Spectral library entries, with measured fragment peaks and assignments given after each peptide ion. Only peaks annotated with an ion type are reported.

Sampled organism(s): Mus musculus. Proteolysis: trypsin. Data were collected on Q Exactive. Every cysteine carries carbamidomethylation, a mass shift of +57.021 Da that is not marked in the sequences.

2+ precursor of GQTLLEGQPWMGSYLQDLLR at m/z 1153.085
```
1478.739 100.0 <y12>
1064.571 23.2 <y9>
1195.609 12.6 <y10>
1792.848 10.0 <y15>
287.133 8.7 <b3>
401.285 8.6 <y3>
382.208 8.0 <b4-H2O>
269.123 7.8 <b3-H2O>
1663.818 7.7 <y14>
186.086 5.8 <b2>
400.217 5.7 <b4>
215.138 5.4 <int(TL)>
175.118 4.8 <y1>
1381.682 4.7 <y11>
243.133 3.7 <int(LE)>
920.511 3.7 <y7>
757.453 3.7 <y6>
642.340 3.5 <b6>
1461.704 3.0 <y12-NH3>
495.291 2.9 <b5-H2O>
496.276 2.5 <b5-NH3>
513.299 2.5 <b5>
624.331 2.5 <b6-H2O>
809.404 2.5 <b8-H2O>
644.372 2.2 <y5>
1007.548 2.1 <y8>
315.129 2.1 <int(EGQ)>
485.307 2.1 <a5>
428.211 2.0 <int(LEGQ)>
516.312 2.0 <y4>
187.143 2.0 <int(TL-CO)>
270.107 1.9 <b3-NH3>
1606.810 1.8 <y13>
284.138 1.7 <int(PW)>
457.264 1.5 <int(TLLE)>
227.175 1.5 <int(LL)>
328.221 1.4 <int(TLL)>
169.060 1.4 <b2-NH3>
288.202 1.4 <y2>
297.120 1.2 <int(EGQ-H2O)>
681.353 1.2 <b7-H2O>
699.364 1.1 <b7>
310.212 1.1 <int(TLL-H2O)>
230.112 1.1 <int(QT)>
101.071 1.1 <imm. Q>
```
ID confidence: high

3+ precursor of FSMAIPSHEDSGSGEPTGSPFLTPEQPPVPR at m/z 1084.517
```
919.496 100.0 <y8>
1377.747 54.5 <y12>
1020.543 46.5 <y9>
565.344 27.2 <y5>
1532.627 23.3 <b15>
1133.626 19.5 <y10>
245.127 12.9 <int(PF)>
437.183 11.4 <b4>
693.402 9.4 <y6>
217.133 9.3 <int(PF-CO)>
343.159 8.8 <int(PTGS)>
120.081 7.2 <imm. F>
358.211 6.2 <int(PFL)>
272.171 6.1 <y2>
1280.708 5.9 <y11>
459.259 5.1 <int(PFLT)>
207.112 4.9 <a2>
366.146 4.6 <b3>
348.137 4.4 <b3-H2O>
355.160 3.7 <int(PEQ)>
1874.761 3.7 <b19>
199.107 3.6 <int(PT)>
1359.729 3.4 <y12-H2O>
1464.766 3.0 <y13>
548.316 2.9 <y5-NH3>
290.116 2.8 <int(SMA)>
1521.799 2.7 <y14>
550.270 2.6 <b5>
822.438 2.5 <y7>
171.112 2.4 <int(PT-CO)>
1701.882 2.4 <y16-H2O>
566.219 2.2 <int(PSHED)>
294.181 2.2 <int(PPV)>
1403.588 2.2 <b14>
175.118 2.2 <y1>
181.096 2.1 <int(PT-H2O)>
238.118 2.0 <int(PTG-H2O)>
227.101 2.0 <int(EP)>
653.251 1.9 <int(PSHEDS)>
409.189 1.9 <a4>
902.460 1.9 <y8-NH3>
235.107 1.7 <b2>
451.193 1.7 <int(PSHE)>
468.292 1.7 <y4>
110.071 1.7 <imm. H>
1504.638 1.7 <a15>
1202.514 1.7 <b11>
871.408 1.6 <b8>
403.201 1.6 <int(SMAI)>
256.128 1.5 <int(PTG)>
587.282 1.5 <int(PTGSPF)>
255.145 1.5 <y2-NH3>
1002.531 1.4 <y9-H2O>
648.333 1.2 <int(PEQPPV)>
332.160 1.2 <int(SPF)>
101.071 1.2 <imm. Q>
1000.451 1.2 <b9>
267.108 1.1 <int(HE)>
```
ID confidence: high

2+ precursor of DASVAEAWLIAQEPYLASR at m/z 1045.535
```
1034.522 100.0 <y9>
1147.608 80.8 <y10>
1260.689 57.7 <y11>
706.386 56.3 <y6>
963.482 30.0 <y8>
1446.770 23.5 <y12>
1517.786 19.4 <y13>
835.429 18.8 <y7>
644.290 13.5 <b7>
626.276 11.8 <b7-H2O>
943.443 10.2 <b9>
555.236 9.2 <b6-H2O>
256.092 8.9 <b3-H2O>
175.118 8.6 <y1>
355.160 8.4 <b4-H2O>
333.185 6.9 <y3>
136.075 6.1 <imm. Y>
573.247 5.9 <b6>
274.100 5.6 <b3>
201.086 5.4 <int(AE)>
272.123 5.2 <int(AEA)>
946.468 4.9 <y8-NH3>
102.055 4.6 <imm. E>
159.091 4.6 <imm. W>
187.071 4.5 <b2>
373.168 4.4 <b4>
426.196 4.4 <b5-H2O>
812.362 4.2 <b8-H2O>
262.149 4.0 <y2>
689.369 3.2 <y6-NH3>
171.112 3.0 <int(VA)>
227.102 2.7 <int(EP)>
159.076 2.5 <a2>
101.071 2.0 <imm. Q>
```
ID confidence: high

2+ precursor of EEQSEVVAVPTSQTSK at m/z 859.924
```
748.380 100.0 <y7>
918.485 31.1 <y9>
1017.553 30.0 <y10>
847.448 22.2 <y8>
1116.620 14.9 <y11>
369.139 13.4 <b3-H2O>
585.213 8.1 <b5-H2O>
550.280 7.8 <y5>
730.371 7.4 <y7-H2O>
241.081 6.8 <b2-H2O>
101.071 6.2 <imm. Q>
456.170 5.9 <b4-H2O>
684.280 5.6 <b6-H2O>
1332.690 5.1 <y13>
702.290 5.0 <b6>
387.148 4.8 <b3>
316.148 4.4 <int(SEV)>
414.196 4.4 <int(PTSQ)>
603.221 4.4 <b5>
515.243 4.2 <int(PTSQT)>
327.128 3.9 <int(EQS-H2O)>
1245.661 3.6 <y12>
199.071 3.5 <int(SE-H2O)>
259.091 3.5 <b2>
198.087 3.5 <int(QS-H2O)>
335.191 3.4 <y3>
258.108 3.3 <int(EQ)>
872.398 3.3 <b8>
345.139 3.3 <int(EQS)>
216.097 3.1 <int(QS)>
731.360 3.0 <y7-NH3>
217.081 3.0 <int(SE)>
463.250 2.9 <y4>
651.326 2.5 <y6>
102.055 2.5 <a1>
474.180 2.4 <b4>
801.356 2.2 <b7>
229.117 2.2 <int(EV)>
444.207 2.0 <int(QSEV)>
415.217 2.0 <int(SEVV)>
854.383 1.9 <b8-H2O>
900.467 1.9 <y9-H2O>
999.541 1.8 <y10-H2O>
240.098 1.8 <int(EQ-H2O)>
231.096 1.7 <a2>
270.180 1.6 <int(VVA)>
783.348 1.6 <b7-H2O>
457.156 1.5 <b4-NH3>
829.444 1.5 <y8-H2O>
199.107 1.4 <int(PT)>
171.112 1.3 <int(VA)>
602.273 1.3 <int(PTSQTS)>
532.271 1.1 <y5-H2O>
633.317 1.0 <y6-H2O>
234.144 1.0 <y2>
147.112 1.0 <y1>
```
ID confidence: high